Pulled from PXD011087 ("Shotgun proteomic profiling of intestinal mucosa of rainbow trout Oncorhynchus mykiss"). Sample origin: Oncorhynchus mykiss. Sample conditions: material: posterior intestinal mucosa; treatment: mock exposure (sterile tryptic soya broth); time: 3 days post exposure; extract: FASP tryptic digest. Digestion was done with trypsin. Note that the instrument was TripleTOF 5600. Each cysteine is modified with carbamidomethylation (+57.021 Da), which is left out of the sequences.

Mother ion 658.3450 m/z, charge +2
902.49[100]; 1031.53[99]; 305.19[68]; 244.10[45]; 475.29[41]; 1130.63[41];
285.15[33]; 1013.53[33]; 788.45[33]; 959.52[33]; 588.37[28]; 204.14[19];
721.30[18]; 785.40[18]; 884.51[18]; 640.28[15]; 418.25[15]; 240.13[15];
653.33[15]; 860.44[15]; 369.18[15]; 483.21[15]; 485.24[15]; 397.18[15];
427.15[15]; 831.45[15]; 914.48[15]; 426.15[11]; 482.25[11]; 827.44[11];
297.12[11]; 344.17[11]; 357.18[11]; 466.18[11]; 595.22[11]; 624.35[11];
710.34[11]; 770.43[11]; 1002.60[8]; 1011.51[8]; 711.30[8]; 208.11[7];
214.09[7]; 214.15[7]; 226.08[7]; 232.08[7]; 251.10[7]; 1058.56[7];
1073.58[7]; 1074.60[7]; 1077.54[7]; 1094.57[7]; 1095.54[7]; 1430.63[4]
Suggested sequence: ANVENEALGLTGK [very strong]
Modifications: none; Calculated mass: 1314.6779 Da; Share of listed intensity explained: 49%; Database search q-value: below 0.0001; Order taken from the database: A1-V3, E6-A7, G9-L10, G12-K13
Explained peaks: 204.14 -> y2+, 285.15 -> b3+, 305.19 -> y3+, 397.18 -> b4-NH3+, 475.29 -> y5+, 588.37 -> y6+, 711.30 -> b7-NH3+, 770.43 -> y8-H2O+, 788.45 -> y8+, 902.49 -> y9+, 1011.51 -> b10+, 1013.53 -> y10-H2O+, 1031.53 -> y10+, 1094.57 -> b11-H2O+, 1095.54 -> b11-NH3+